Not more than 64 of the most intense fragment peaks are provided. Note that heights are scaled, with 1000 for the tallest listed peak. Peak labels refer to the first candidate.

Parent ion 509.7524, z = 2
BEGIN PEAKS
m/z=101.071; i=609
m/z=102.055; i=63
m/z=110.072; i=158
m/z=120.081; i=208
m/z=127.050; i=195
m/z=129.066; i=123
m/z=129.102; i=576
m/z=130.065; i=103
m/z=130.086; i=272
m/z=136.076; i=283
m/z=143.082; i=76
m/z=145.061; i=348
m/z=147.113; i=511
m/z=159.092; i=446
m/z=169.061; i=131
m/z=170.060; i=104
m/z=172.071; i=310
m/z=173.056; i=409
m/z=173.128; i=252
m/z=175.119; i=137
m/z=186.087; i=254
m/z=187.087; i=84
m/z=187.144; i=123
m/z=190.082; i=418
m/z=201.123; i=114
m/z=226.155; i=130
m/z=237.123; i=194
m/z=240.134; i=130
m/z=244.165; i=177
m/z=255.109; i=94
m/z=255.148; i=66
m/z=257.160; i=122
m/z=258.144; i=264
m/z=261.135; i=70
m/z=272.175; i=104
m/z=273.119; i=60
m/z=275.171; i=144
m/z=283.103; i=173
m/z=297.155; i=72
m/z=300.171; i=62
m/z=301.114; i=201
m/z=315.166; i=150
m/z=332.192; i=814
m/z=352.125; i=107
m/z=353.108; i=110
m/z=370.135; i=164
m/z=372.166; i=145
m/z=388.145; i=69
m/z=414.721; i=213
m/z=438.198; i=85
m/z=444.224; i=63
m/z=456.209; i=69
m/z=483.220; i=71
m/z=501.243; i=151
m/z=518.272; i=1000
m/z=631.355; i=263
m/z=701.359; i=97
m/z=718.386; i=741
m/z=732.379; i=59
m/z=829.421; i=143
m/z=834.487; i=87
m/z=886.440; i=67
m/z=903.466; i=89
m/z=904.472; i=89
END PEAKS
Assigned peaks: 147.113 y1+ +K, 275.171 y2+ +Q, 332.192 y3+ +G, 518.272 y4+ +W, 631.355 y5+ +I, 718.386 y6+ +S, 903.466 y8+ +GQ, 173.056 b2+ +N[Deamidated]G, 301.114 b3+ +Q, 388.145 b4+ +S, 129.102 y1-H2O+, 130.086 y1-NH3+, 257.160 y2-H2O+, 258.144 y2-NH3+, 315.166 y3-NH3+, 701.359 y6-NH3+, 829.421 y7-NH3+, 414.721 y7-H2O++, 886.440 y8-NH3+, 283.103 b3-H2O+, 370.135 b4-H2O+, 483.220 b5-H2O+, 145.061 a2+, 273.119 a3+, 173.128 int. SI-CO, 186.087 int. GQ, 201.123 int. SI, 272.175 int. IW-CO, 300.171 int. IW, 372.166 int. WGQ, 444.224 int. SIWG, 101.071 imm. Q, 159.092 imm. W, 904.472 y8+ isotope
Peptide call: N[Deamidated]GQSIWGQK (confidence 99%)
Mods: deamidation on N1; Monoisotopic mass: 1017.4880 Da; Mass error: +2.2 ppm; Bond coverage: 8 of 8; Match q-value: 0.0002; Observed mass: 1017.490 Da; Order taken from the database: none

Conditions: Organism of origin: Drosophila melanogaster. The proteins had been digested by trypsin. Instrument used: Q Exactive. Fragmentation used: HCD.